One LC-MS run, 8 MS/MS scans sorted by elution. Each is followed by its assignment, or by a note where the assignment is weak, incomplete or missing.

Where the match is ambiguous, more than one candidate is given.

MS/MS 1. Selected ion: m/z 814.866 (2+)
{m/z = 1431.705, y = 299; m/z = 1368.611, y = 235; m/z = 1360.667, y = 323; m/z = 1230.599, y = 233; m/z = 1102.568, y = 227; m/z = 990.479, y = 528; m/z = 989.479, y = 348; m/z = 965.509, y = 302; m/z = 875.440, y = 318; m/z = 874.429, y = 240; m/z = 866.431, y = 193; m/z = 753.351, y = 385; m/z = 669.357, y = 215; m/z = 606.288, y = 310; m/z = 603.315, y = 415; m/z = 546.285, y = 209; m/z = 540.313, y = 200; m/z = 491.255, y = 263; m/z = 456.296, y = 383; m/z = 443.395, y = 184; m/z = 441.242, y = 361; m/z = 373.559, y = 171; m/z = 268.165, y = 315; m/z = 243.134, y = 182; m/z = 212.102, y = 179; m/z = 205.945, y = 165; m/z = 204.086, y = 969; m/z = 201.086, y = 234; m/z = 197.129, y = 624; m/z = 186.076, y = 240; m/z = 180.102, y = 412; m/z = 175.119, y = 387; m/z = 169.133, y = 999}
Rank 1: GESM[Oxidation]QDVIFN[Deamidated]GSTAR
Conf.: 90%
Theoretical neutral mass: 1627.7148 Da; From protein: Chromosome partition protein Smc (smc, Q1LNG7)
Interpreted peaks: 175.119 y1, 491.255 y5, 606.288 y6, 753.351 y7, 866.431 y8, 965.509 y9

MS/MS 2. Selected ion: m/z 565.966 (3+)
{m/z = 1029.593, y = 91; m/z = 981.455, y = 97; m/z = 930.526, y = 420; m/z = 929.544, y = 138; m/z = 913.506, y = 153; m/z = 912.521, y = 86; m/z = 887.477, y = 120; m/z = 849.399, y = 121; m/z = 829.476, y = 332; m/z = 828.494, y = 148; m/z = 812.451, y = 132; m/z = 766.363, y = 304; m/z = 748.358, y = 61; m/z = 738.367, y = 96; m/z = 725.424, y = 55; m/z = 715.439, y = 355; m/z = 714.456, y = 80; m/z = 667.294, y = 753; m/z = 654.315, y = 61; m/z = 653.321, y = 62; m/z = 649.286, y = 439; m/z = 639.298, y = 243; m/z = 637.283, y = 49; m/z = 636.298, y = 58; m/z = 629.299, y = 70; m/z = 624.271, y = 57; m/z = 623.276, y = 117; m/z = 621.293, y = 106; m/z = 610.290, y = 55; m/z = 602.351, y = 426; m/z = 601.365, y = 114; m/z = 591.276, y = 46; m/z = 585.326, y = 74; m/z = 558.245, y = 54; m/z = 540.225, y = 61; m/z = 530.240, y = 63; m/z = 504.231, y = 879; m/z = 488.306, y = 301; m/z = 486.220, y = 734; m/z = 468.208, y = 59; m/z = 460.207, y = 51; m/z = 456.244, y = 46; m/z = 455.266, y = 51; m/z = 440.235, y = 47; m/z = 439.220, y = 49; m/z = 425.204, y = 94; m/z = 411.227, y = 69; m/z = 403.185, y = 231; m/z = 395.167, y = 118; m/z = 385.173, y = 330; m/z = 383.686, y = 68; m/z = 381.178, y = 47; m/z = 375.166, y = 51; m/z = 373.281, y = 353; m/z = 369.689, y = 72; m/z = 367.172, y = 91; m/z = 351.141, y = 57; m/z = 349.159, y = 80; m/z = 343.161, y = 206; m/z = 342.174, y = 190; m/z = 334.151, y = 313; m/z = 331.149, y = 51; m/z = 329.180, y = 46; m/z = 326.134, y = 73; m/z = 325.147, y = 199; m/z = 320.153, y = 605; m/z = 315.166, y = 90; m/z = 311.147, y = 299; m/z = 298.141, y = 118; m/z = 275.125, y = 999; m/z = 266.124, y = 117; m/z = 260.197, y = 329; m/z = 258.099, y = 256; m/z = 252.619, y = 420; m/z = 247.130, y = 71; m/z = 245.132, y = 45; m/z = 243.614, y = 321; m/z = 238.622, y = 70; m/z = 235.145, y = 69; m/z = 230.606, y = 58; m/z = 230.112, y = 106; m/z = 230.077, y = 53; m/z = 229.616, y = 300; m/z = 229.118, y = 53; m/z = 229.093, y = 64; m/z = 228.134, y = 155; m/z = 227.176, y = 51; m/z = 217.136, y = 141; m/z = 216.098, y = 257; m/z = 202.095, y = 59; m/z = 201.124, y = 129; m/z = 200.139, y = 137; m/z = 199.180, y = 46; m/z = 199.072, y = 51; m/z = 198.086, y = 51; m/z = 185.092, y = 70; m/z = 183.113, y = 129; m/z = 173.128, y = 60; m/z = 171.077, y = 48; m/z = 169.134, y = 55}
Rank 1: HHQTYVTNLNN[Deamidated]LIK
Conf.: 98%
Theoretical neutral mass: 1694.8740 Da; From protein: Superoxide dismutase (sodB, Q1LR01)
Interpreted peaks: 260.197 y2, 373.281 y3, 488.306 y4, 602.351 y5, 715.439 y6, 829.476 y7, 930.526 y8, 1029.593 y9, 275.125 b2, 403.185 b3, 202.095 b3++, 504.231 b4, 252.619 b4++, 667.294 b5, 334.151 b5++, 766.363 b6, 383.686 b6++, 981.455 b8, 585.326 y5-NH3, 812.451 y7-NH3, 912.521 y8-H2O, 913.506 y8-NH3, 385.173 b3-H2O, 486.220 b4-H2O, 243.614 b4-H2O++, 649.286 b5-H2O, 325.147 b5-H2O++, 748.358 b6-H2O, 849.399 b7-H2O, 425.204 b7-H2O++, 247.130 a2, 639.298 a5, 738.367 a6, 173.128 int. VT-CO, 183.113 int. VT-H2O, 198.086 int. TN-H2O, 199.180 int. LI-CO, 200.139 int. NL-CO, 201.124 int. VT, 216.098 int. TN, 227.176 int. LI, 228.134 int. NL, 229.118 int. N[Deamidated]L, 230.077 int. NN[Deamidated], 230.112 int. QT, 266.124 int. HQ, 315.166 int. VTN, 329.180 int. TNL, 342.174 int. NLN, 343.161 int. LNN[Deamidated], 349.159 int. HQT-H2O, 367.172 int. HQT, 456.244 int. LNN[Deamidated]L

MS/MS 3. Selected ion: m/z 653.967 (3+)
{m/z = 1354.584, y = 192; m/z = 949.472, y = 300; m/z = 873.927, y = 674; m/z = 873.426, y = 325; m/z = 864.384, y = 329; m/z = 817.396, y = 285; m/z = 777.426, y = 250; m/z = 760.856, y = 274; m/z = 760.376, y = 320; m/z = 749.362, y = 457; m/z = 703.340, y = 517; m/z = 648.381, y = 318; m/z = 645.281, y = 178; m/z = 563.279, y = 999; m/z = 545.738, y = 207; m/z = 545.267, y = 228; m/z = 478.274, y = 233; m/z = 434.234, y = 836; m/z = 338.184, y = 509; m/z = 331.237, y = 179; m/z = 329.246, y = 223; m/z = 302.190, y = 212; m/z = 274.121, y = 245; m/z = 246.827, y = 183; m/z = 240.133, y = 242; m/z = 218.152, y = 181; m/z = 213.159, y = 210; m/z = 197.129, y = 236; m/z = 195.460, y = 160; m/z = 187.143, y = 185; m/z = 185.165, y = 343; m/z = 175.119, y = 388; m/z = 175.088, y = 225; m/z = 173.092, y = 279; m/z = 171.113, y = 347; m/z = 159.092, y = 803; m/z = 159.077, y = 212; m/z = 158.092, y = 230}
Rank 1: GGLLHGIEN[Deamidated]GM[Oxidation]DWETTGR
Conf.: 90%
Theoretical neutral mass: 1958.8792 Da; From protein: Carbohydrate kinase, PfkB family (Rmet_3069, Q1LIT5)
Interpreted peaks: 175.119 y1, 434.234 y4, 563.279 y5, 749.362 y6, 864.384 y7, 478.274 b5, 648.381 b7, 777.426 b8, 949.472 b10, 158.092 y1-NH3, 545.267 y5-H2O, 159.077 int. TG, 171.113 int. GL, 159.092 Imm-W

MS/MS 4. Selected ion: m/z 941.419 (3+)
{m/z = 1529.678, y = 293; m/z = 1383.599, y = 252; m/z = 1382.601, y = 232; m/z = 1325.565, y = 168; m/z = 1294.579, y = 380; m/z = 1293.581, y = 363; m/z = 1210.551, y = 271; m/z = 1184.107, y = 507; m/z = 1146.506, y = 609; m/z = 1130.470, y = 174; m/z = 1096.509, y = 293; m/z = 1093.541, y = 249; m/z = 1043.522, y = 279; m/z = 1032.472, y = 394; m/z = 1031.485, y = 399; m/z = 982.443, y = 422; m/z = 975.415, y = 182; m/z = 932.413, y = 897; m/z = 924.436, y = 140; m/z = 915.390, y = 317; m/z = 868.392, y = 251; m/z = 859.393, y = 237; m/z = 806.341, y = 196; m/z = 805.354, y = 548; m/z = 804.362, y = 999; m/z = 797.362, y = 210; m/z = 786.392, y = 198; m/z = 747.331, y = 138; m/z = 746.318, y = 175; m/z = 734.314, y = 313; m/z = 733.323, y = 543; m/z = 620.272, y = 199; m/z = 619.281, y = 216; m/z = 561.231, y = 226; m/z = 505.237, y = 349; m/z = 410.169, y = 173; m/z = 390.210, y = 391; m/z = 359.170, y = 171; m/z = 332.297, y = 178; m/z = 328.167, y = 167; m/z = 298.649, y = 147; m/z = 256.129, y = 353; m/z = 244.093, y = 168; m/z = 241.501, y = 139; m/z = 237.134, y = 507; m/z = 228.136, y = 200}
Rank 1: VHPFNSDANLDN[Deamidated]GFFDVQANNDTNR
Conf.: 95%
Theoretical neutral mass: 2821.2328 Da; From protein: N-acetyl-gamma-glutamyl-phosphate reductase (argC1, Q1LS42)
Interpreted peaks: 390.210 y3, 505.237 y4, 619.281 y5, 733.323 y6, 804.362 y7, 932.413 y8, 1031.485 y9, 1146.506 y10, 1293.581 y11, 237.134 b2, 797.362 b7, 868.392 b8, 982.443 b9, 1210.551 b11, 1325.565 b12, 1382.601 b13, 1529.678 b14, 915.390 y8-NH3, 228.136 int. NL, 359.170 int. PFN, 410.169 int. FFD, 561.231 int. PFNSD, 1294.579 y11 isotope, 1383.599 b13 isotope

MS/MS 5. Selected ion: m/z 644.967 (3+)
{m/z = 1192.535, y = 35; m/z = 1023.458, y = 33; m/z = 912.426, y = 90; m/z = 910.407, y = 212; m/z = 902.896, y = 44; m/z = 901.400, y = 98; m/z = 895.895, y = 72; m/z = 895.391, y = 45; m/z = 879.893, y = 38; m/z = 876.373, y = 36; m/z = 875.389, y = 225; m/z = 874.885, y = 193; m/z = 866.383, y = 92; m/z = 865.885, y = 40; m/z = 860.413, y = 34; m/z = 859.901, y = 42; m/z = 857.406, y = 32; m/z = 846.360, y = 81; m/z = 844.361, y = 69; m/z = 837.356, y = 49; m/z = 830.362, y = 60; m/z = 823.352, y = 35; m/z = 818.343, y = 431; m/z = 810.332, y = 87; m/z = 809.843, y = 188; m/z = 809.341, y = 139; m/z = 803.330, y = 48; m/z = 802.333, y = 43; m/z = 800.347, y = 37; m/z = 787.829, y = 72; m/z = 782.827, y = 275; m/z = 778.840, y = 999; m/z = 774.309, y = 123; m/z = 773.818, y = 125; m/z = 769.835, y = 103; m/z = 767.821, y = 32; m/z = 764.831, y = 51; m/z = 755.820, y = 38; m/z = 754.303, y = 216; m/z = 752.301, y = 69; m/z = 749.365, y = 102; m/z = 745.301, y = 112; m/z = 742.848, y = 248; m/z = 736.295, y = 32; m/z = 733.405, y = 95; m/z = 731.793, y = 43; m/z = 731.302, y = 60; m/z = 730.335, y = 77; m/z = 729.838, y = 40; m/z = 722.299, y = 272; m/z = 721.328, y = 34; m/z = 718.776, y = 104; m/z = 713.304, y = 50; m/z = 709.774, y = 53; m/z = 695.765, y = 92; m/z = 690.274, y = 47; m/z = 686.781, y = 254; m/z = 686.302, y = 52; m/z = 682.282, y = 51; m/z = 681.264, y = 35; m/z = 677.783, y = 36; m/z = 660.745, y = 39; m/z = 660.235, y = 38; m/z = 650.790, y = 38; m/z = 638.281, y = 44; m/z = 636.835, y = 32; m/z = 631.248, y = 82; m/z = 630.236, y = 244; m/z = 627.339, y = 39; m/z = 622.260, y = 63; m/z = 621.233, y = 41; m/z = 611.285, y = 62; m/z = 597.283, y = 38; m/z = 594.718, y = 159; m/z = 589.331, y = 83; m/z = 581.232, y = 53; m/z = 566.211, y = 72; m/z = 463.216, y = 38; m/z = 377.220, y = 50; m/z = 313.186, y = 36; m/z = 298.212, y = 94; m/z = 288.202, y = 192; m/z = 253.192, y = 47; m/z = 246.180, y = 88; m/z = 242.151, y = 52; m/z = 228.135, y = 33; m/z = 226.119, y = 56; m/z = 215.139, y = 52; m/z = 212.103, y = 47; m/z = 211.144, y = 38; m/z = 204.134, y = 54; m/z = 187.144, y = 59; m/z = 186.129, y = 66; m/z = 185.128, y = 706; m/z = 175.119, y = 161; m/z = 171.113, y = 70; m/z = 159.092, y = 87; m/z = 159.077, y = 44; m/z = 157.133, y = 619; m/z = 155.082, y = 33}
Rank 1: unknown

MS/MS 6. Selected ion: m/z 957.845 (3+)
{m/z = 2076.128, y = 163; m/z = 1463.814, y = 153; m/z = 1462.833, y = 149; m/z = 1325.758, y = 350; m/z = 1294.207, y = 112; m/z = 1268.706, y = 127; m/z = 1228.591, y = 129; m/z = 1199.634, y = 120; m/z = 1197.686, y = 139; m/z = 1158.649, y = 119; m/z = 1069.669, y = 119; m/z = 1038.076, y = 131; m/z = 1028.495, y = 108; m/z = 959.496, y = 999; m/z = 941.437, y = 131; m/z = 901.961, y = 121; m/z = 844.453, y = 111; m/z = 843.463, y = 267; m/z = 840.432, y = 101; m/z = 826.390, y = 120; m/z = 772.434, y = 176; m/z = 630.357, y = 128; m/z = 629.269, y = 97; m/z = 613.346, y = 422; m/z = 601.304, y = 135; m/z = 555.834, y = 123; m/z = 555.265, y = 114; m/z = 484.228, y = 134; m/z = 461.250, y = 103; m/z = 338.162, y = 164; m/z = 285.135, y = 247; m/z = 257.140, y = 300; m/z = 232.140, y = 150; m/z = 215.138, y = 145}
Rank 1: HFAQANKPIAAVC[Carbamidomethyl]HGAQLLAAAGVLEGR selected as M+1
Conf.: 85%
Theoretical neutral mass: 2869.5133 Da; From protein: Intracellular protease/amidase/DJ-1/PfpI family (Rmet_0310, Q1LRN0)
Interpreted peaks: 232.140 y2, 630.357 y6, 772.434 y8, 843.463 y9, 1197.686 y12, 1325.758 y14, 1462.833 y15, 1158.649 y23++, 285.135 b2, 484.228 b4, 555.265 b5, 338.162 b3-H2O, 257.140 a2

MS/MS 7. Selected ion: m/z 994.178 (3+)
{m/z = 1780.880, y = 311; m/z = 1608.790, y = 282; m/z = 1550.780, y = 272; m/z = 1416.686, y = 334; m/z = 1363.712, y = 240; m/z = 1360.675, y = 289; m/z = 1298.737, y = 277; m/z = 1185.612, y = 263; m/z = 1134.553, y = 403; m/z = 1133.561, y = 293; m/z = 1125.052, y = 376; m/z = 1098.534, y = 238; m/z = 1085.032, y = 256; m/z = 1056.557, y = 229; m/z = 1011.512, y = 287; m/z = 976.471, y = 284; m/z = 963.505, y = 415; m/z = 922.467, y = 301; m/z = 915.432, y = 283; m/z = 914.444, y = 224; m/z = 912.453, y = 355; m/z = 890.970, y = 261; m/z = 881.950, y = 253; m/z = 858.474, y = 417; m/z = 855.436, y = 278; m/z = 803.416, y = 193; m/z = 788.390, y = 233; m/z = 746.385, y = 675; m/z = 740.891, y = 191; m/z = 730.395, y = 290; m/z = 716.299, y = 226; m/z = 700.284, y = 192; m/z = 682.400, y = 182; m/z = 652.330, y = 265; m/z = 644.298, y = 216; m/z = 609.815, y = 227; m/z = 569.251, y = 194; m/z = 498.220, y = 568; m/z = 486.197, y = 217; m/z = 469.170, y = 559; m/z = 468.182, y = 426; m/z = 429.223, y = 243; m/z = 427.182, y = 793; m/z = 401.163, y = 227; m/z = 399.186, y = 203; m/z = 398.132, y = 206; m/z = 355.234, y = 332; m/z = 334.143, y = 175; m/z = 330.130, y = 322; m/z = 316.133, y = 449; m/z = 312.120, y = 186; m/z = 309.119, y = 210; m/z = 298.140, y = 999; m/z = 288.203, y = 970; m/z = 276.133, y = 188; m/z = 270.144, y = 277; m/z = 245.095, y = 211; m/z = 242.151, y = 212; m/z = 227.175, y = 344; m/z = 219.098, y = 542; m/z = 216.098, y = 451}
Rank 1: LIQSQSTNAILTTFNEVNM[Oxidation]KPVMDLR selected as M+1
Conf.: 35%
Competing matches: LIQSQSTN[Deamidated]AILTTFNEVNM[Oxidation]KPVMDLR 25%; LIQSQSTNAILTTFNEVNMKPVM[Oxidation]DLR selected as M+1 15%; LIQSQ[Deamidated]STNAILTTFNEVNM[Oxidation]KPVMDLR 5%
From protein: Dihydrolipoyllysine-residue succinyltransferase component of 2-oxoglutarate dehydrogenase complex (sucB, Q1LLP8)
Interpreted peaks for the leading candidate: 288.203 y2, 730.395 y6, 858.474 y7, 609.815 y10++, 1608.790 y13, 855.436 y14++, 227.175 b2, 355.234 b3, 1056.557 b10

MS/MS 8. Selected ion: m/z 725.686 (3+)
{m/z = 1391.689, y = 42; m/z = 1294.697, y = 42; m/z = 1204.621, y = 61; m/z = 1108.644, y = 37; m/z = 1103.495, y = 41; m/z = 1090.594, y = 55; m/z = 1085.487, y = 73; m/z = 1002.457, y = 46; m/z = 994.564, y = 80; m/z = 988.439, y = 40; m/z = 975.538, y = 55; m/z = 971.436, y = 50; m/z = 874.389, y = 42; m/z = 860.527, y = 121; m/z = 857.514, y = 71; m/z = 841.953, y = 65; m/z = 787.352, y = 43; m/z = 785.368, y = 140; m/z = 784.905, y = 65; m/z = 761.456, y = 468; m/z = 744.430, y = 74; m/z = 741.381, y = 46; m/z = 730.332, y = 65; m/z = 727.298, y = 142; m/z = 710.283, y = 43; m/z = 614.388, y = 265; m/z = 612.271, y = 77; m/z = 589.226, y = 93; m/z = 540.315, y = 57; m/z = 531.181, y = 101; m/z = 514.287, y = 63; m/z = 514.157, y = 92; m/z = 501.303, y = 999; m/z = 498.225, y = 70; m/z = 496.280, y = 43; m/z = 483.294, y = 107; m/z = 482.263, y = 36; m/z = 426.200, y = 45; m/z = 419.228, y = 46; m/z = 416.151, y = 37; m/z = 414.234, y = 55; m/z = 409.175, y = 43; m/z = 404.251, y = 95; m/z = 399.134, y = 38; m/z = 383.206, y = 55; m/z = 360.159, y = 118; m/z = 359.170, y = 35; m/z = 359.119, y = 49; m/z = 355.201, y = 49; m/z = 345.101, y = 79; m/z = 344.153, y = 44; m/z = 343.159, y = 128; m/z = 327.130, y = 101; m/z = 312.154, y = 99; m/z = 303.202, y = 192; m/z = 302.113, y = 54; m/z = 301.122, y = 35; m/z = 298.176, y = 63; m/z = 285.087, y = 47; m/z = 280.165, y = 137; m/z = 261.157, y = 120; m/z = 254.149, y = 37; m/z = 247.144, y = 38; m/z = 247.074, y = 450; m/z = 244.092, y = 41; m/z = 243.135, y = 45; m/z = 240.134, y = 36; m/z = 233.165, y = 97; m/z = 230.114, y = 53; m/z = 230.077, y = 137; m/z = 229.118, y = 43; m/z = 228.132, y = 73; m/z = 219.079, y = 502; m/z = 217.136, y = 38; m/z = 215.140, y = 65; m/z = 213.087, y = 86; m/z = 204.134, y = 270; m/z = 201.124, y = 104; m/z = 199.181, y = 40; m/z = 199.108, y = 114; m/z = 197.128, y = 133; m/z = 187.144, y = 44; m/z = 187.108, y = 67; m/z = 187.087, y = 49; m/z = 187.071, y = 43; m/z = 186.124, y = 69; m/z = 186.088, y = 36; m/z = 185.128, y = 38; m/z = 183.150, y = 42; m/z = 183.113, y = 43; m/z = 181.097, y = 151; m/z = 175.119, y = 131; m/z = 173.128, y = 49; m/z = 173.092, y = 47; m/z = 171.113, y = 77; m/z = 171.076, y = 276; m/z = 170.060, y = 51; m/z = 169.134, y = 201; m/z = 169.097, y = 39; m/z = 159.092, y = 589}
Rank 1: DMINDPVWNN[Deamidated]DVFLPTVGK
Conf.: 75%
Competing matches: DMINDPVWN[Deamidated]NDVFLPTVGK 20%
From protein: Malate dehydrogenase (mdh, Q1LKG0)
Interpreted peaks for the leading candidate: 204.134 y2, 303.202 y3, 404.251 y4, 501.303 y5, 614.388 y6, 761.456 y7, 860.527 y8, 1204.621 y11, 247.074 b2, 360.159 b3, 589.226 b5, 971.436 b8, 186.124 y2-H2O, 187.108 y2-NH3, 483.294 y5-H2O, 744.430 y7-NH3, 784.905 y14-H2O++, 219.079 a2, 169.134 int. PV-CO, 171.113 int. PT-CO, 173.128 int. TV-CO, 181.097 int. PT-H2O, 183.113 int. TV-H2O, 197.128 int. PV, 199.108 int. PT, 201.124 int. TV, 213.087 int. DP, 230.077 int. ND, 247.144 int. VF, 280.165 int. PTV-H2O, 298.176 int. PTV, 312.154 int. DPV, 327.130 int. NDP, 343.159 int. IND, 355.201 int. PTVG, 383.206 int. PVW, 426.200 int. NDPV, 531.181 int. WNN[Deamidated]D, 159.092 Imm-W

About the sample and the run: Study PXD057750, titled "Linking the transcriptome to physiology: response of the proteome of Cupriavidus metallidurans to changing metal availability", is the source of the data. The sample under study is from Cupriavidus metallidurans CH34. Sample conditions: medium: Tris-buffered mineral salt medium with sodium gluconate. Digestion was done with trypsin. Peptides were fragmented with HCD and the spectra were recorded on Orbitrap Exploris 480.